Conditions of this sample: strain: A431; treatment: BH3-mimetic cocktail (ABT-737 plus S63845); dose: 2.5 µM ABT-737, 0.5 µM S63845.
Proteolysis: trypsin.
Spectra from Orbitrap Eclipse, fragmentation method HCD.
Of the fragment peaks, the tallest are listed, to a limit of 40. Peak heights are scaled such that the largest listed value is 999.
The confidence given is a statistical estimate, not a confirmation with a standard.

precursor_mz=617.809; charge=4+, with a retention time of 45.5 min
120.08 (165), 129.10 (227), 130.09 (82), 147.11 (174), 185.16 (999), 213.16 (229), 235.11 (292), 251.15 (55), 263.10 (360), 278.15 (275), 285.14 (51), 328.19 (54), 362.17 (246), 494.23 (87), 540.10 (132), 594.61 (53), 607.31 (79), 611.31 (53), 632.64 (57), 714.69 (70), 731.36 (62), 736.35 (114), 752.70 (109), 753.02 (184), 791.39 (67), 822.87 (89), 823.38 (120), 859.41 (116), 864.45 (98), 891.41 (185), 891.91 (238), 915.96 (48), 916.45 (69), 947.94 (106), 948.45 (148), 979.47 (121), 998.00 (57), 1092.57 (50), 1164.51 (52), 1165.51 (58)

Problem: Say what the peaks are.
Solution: y1 (147.11); y2 (278.15); y4 (494.23); y5 (607.31); y6 (736.35); y7 (864.45); y8 (979.47); y9 (1092.57); y10++ (611.31); y13++ (822.87); y14++ (891.41); y14+++ (594.61); y15++ (947.94); y18+++ (752.70); b2 (213.16); b3 (328.19); y1-H2O (129.10); y1-NH3 (130.09); y14-CH4SO++ (859.41); a2 (185.16); int DF-CO (235.11); int IH (251.15); int DF (263.10); int HF (285.14); int VDF (362.17); immonium F (120.08); y18+++ iso1 (753.02); y13++ iso1 (823.38); y14++ iso1 (891.91); y15++ iso1 (948.45)

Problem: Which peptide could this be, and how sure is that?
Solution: LVDFVIHFM[Oxidation]EEIDKEISEMK, firm

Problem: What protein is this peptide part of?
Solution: Actin-related protein 2/3 complex subunit 4 (ARPC4, P59998), residues 131 to 150.